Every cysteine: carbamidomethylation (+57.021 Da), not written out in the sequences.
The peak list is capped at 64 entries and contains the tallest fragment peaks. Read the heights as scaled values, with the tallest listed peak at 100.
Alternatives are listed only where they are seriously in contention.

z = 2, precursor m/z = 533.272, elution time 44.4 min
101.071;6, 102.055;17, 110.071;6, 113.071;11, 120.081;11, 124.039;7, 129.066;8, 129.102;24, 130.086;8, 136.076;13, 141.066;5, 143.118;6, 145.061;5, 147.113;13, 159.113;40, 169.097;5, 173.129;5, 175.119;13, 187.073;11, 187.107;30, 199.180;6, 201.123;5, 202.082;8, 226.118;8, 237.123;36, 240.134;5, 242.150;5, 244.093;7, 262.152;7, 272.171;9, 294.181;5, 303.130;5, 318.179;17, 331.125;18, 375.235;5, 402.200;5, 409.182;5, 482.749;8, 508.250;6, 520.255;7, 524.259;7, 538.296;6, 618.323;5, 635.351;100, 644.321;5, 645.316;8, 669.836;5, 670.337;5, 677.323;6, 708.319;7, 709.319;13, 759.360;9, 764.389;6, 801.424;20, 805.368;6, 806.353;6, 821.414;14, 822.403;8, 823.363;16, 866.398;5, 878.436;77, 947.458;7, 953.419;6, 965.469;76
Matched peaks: y1 +R 175.119 | y2 +S 262.152 | y3 +L 375.235 | y4 +Y 538.296 | y5 +P 635.351 | y5^2 318.179 | y6 +E 764.389 | y7 +G 821.414 | y8 +G 878.436 | y9 +S 965.469 | b2 +VS 187.107 | y5-NH3 618.323 | y9-H2O 947.458 | b2-H2O 169.097 | b3-H2O 226.118 | a2 159.113 | parent-NH3^2 524.259 | int. SG 145.061 | int. LS-CO 173.129 | int. GE 187.073 | int. LS 201.123 | int. SGG 202.082 | int. GGE 244.093 | int. SGGE 331.125 | immonium E 102.055 | immonium Y 136.076
Rank 1: VSGGEPYLSR as its M+1 isotope (high) or TYGDHVVFK (very low)
Another sequence also explains some of the peaks.
PTMs: none
Matched intensity: 61%
Bond coverage: 9 of 9

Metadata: Digestion: trypsin. Acquisition: HCD on Orbitrap Exploris 480.